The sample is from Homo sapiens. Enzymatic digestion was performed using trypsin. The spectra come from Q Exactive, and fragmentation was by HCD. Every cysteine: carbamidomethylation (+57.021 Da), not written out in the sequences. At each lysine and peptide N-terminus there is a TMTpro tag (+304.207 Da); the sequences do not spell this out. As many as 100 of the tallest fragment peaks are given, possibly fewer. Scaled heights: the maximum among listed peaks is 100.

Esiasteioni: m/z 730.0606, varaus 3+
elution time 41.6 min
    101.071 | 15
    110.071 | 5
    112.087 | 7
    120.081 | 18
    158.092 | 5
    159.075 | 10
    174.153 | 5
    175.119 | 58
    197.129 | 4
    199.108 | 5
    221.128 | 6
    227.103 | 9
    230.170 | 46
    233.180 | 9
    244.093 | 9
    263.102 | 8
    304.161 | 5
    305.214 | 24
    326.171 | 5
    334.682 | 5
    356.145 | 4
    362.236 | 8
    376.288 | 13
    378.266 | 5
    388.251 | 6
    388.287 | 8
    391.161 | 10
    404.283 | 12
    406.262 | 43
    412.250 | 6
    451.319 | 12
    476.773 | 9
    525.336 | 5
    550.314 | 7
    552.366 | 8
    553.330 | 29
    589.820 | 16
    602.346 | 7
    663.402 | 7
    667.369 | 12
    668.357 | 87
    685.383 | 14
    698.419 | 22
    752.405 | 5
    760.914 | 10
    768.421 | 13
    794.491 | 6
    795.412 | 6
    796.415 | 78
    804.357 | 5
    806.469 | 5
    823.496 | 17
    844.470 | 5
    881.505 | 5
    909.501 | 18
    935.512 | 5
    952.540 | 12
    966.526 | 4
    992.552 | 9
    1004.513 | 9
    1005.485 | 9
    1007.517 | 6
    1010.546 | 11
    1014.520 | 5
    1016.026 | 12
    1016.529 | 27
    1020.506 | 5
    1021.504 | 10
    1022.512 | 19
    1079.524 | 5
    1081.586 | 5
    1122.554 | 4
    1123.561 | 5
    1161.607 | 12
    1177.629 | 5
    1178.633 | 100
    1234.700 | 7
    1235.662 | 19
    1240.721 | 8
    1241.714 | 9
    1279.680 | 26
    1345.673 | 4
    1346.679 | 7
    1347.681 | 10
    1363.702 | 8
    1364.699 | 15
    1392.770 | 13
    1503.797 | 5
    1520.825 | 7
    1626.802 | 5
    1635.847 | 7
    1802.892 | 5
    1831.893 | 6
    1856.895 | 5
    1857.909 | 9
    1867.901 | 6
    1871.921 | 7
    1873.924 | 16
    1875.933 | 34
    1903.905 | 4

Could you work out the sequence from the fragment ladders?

The precursor ion at m/z 730.0606 carries charge 3+, so its neutral mass is 2187.160 Da.

y-ion ladder, read starting at the C-terminus, from H2O plus a proton (19.018):
y1 175.119: +156.101 = R
y2 304.161: +129.042 = E
y4 823.496: +519.335 = a gap (could be K(+304.21) + S, in either order)
y5 952.540: +129.044 = E
y6 1081.586: +129.046 = E
y7 1178.633: +97.047 = P
y8 1279.680: +101.047 = T
y9 1392.770: +113.090 = L/I
y10 1520.825: +128.055 = Q
y11 1635.847: +115.022 = D
Gap between the last y ion and the whole peptide (MH+): 552.32 = a gap (could be F + T, after taking off the terminal +304.21, in either order)

b series, N-terminal end first, starting from the mass of a proton (1.007):
b1 406.262: +405.255 = T with the terminal +304.21
b2 553.330: +147.068 = F
b3 668.357: +115.027 = D
b4 796.415: +128.058 = Q
b5 909.501: +113.086 = L/I
b6 1010.546: +101.045 = T

What the steps support is TFDQLTPEE[519.335]ER; they leave the rest open. Leu and Ile weigh the same, so both are written L.

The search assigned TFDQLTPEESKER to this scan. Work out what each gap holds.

- SK[TMTpro]: calculated 519.334, observed 519.335
Calculated mass 2187.167 Da; observed 2187.160 Da.

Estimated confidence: 99%
Labelled peaks: 175.119 -> y1, 304.161 -> y2, 823.496 -> y4, 412.250 -> y4++, 952.540 -> y5, 476.773 -> y5++, 1081.586 -> y6, 1178.633 -> y7, 589.820 -> y7++, 1279.680 -> y8, 1392.770 -> y9, 1520.825 -> y10, 760.914 -> y10++, 1635.847 -> y11, 406.262 -> b1, 553.330 -> b2, 668.357 -> b3, 796.415 -> b4, 909.501 -> b5, 1010.546 -> b6, 158.092 -> y1-NH3, 806.469 -> y4-NH3, 935.512 -> y5-NH3, 1161.607 -> y7-NH3, 1503.797 -> y10-NH3, 752.405 -> y10-NH3++, 1347.681 -> b9-H2O, 378.266 -> a1, 525.336 -> a2, 768.421 -> a4, 881.505 -> a5, 199.108 -> int TP, 227.103 -> int PE, 244.093 -> int DQ, 263.102 -> int FD, 356.145 -> int PEE, 391.161 -> int FDQ, 101.071 -> immonium Q, 112.087 -> immonium R-NH3, 120.081 -> immonium F, 305.214 -> intact tag